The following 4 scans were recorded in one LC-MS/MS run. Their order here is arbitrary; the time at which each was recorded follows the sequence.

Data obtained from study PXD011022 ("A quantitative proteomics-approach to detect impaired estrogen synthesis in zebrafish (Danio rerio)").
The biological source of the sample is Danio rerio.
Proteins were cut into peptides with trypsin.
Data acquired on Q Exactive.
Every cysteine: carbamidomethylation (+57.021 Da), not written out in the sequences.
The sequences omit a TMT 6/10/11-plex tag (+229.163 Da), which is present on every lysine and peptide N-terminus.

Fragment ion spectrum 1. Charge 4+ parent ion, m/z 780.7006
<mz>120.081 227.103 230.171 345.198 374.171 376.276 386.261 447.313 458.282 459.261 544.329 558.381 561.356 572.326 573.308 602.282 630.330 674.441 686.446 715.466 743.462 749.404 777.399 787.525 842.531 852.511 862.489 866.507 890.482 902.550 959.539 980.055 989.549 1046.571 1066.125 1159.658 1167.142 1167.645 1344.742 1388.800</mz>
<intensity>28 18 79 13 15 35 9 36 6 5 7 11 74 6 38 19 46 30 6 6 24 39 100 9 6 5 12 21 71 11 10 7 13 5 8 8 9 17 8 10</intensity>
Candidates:
1) DLDGFLVGGASLKPEFIDIINAK - firm, 99%
Labelled peaks:
imm F	120.08
internal-PE	227.10
intact tag	230.17
b1	345.20
internal-PEF	374.17
y1	376.28
y2	447.31
b2	458.28
y3-NH3	544.33
internal-SLK	558.38
y3	561.36
b3	573.31
internal-PEFID	602.28
b4	630.33
y4	674.44
a5	749.40
b5	777.40
y5	787.53
a6	862.49
b13²⁺	866.51
b6	890.48
y6	902.55
b7	989.55
b8	1046.57
y16²⁺	1066.13
b18²⁺	1167.14
b18²⁺+i	1167.65
y10	1388.80
RT (min): 119.4

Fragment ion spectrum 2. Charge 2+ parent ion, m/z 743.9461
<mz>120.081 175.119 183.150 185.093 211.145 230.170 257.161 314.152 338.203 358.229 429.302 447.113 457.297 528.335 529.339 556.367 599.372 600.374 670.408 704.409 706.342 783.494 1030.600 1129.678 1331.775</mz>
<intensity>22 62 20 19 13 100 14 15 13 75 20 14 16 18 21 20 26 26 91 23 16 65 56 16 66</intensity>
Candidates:
1) QVVNIPSFVVR - firm, 99%
Labelled peaks:
imm F	120.08
y1	175.12
internal-IP-CO	183.15
internal-PS	185.09
internal-IP	211.15
intact tag	230.17
y2-NH3	257.16
b1	358.23
a2	429.30
b2	457.30
b3	556.37
b4	670.41
y6	704.41
b5	783.49
y9	1030.60
y10	1129.68
RT (min): 64.2

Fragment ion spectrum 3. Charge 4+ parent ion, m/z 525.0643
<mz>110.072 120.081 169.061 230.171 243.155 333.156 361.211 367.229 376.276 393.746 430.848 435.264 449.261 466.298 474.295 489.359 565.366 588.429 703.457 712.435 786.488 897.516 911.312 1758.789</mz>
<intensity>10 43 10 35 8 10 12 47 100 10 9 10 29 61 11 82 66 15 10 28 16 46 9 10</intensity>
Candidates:
1) HVVFGQVVEGLDVIK - firm, 99%
Labelled peaks:
imm H	110.07
imm F	120.08
intact tag	230.17
internal-FGQ	333.16
b1	367.23
y1	376.28
b6²⁺	449.26
b2	466.30
y2	489.36
b3	565.37
y3	588.43
y4	703.46
b4	712.44
b6	897.52
RT (min): 83.8

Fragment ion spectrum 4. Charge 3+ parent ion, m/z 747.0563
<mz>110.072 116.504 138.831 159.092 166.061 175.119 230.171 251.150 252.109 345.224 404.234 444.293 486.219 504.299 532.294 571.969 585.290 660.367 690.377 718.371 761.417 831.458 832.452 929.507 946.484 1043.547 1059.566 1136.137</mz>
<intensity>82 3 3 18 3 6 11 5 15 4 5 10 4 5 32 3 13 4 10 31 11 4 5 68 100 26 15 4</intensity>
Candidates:
1) SSQWLDIHNPATSEVIGR - firm, 99%
Labelled peaks:
imm H	110.07
imm W	159.09
y1	175.12
intact tag	230.17
internal-IH	251.15
internal-HN	252.11
y3	345.22
b2	404.23
y4	444.29
internal-PATSE	486.22
a3	504.30
b3	532.29
internal-PATSEV	585.29
y6	660.37
a4	690.38
b4	718.37
y7	761.42
b5	831.46
y8	832.45
y9	929.51
b6	946.48
y10	1043.55
b7	1059.57
RT (min): 49.6